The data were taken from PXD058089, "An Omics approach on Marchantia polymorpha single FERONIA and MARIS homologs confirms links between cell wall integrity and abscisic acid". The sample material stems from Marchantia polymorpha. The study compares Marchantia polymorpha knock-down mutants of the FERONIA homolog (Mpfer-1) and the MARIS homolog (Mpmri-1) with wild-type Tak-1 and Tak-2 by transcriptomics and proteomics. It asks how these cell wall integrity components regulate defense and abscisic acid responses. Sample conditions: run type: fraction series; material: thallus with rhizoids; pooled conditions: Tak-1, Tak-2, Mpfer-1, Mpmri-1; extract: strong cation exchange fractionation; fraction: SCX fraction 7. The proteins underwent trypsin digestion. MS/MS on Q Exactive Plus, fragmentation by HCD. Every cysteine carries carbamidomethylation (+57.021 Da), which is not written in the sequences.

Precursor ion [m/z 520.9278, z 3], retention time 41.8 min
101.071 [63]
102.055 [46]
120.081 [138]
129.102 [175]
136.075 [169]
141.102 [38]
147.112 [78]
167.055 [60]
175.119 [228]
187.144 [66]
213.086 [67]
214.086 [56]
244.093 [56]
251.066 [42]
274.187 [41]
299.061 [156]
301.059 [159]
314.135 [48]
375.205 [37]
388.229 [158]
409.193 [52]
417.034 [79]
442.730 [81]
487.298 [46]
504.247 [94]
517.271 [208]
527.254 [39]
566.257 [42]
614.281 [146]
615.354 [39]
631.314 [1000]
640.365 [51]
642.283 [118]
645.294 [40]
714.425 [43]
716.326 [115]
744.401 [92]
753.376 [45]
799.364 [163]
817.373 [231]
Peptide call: KVM[Oxidation]EPDTINENVR (99%)
Elemental formula: C64H109N19O24S
Mass error: +0.1 ppm
Intensity explained: 58%
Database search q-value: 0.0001
Organism: Marchantia polymorpha
Peak labels:
- 102.055: immonium E
- 175.119: y1
- 213.086: int PD
- 244.093: int NE
- 274.187: y2
- 314.135: int PDT
- 375.205: b3
- 388.229: y3
- 409.193: b7(2+)
- 504.247: b4
- 517.271: y4
- 631.314: y5
- 716.326: b6
- 744.401: y6
- 753.376: b7-CH4SO
- 799.364: b7-H2O
- 817.373: b7